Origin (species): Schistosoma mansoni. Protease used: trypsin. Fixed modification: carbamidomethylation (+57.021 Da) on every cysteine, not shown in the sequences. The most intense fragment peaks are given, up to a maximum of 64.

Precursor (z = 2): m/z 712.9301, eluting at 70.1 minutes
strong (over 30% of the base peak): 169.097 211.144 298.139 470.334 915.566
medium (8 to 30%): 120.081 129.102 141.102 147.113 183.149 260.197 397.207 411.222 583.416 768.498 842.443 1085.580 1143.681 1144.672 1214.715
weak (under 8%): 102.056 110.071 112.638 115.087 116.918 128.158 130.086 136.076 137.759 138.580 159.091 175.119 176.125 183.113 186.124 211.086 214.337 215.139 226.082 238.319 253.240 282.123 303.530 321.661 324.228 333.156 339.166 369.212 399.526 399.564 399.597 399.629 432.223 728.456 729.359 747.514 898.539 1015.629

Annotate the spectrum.
- y1, 147.113
- y2, 260.197
- y4, 470.334
- y5, 583.416
- y7, 768.498
- y8, 915.566
- y10, 1143.681
- y11, 1214.715
- b2, 211.144
- b4, 411.222
- b8, 842.443
- y1-H2O, 129.102
- y1-NH3, 130.086
- y8-NH3, 898.539
- a2, 183.149
- internal-PA-CO, 141.102
- internal-PA, 169.097
- internal-PAE, 298.139
- internal-LPL, 324.228
- internal-FNA, 333.156
- internal-PAEV, 397.207
- internal-VFNA, 432.223
- immonium E, 102.056
- immonium F, 120.081

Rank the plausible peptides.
{"IPAEVFNALPLIK": "secure, 99%"}

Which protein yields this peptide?
phosphoinositide 5-phosphatase (A0A5K4F882), residues 1062 to 1074.

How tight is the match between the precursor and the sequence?
Calculated m/z 712.9292 implies an error of +1.2 ppm.

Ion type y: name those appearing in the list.
y1, y2, y4, y5, y7, y8, y10 and y11.